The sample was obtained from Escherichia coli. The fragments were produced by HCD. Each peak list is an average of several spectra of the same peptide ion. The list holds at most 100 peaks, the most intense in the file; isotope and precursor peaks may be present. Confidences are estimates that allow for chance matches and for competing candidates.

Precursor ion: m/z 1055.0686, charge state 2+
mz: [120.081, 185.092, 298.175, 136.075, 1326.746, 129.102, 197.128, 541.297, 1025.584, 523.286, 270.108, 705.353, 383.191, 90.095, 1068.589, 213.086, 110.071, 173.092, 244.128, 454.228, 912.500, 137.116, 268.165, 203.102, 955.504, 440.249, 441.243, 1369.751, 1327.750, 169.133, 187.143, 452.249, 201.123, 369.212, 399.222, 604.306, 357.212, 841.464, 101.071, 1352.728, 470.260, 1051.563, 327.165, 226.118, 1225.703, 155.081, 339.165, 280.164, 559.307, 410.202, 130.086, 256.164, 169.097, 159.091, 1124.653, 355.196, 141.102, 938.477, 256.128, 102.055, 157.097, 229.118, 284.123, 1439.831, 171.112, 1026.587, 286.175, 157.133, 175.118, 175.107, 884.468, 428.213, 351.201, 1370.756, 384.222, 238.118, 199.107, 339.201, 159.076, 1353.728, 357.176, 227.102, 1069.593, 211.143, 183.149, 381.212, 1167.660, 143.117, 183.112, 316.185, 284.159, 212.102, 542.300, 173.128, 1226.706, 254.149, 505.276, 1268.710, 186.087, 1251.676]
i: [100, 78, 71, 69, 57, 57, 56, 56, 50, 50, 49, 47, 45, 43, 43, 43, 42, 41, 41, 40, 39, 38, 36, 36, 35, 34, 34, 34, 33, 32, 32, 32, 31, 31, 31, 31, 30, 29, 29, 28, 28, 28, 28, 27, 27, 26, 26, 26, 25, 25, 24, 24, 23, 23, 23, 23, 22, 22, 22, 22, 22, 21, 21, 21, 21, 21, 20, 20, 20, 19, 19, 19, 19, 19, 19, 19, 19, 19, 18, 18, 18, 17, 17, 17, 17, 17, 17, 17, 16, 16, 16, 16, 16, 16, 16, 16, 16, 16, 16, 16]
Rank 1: TTLT(+43.01)AAITTVLAK(+43.01)TYGGAAR(+43.01) (low, 60%); VAEAVERQLAELPRAETAR (very low, 15%)
More than one peptide fits the precursor and some of the fragments.
Peak labels (best match): 136.075 Y immonium, 175.107 a2, 185.092 b2-H2O, 203.102 b2, 298.175 b3-H2O, 316.185 b3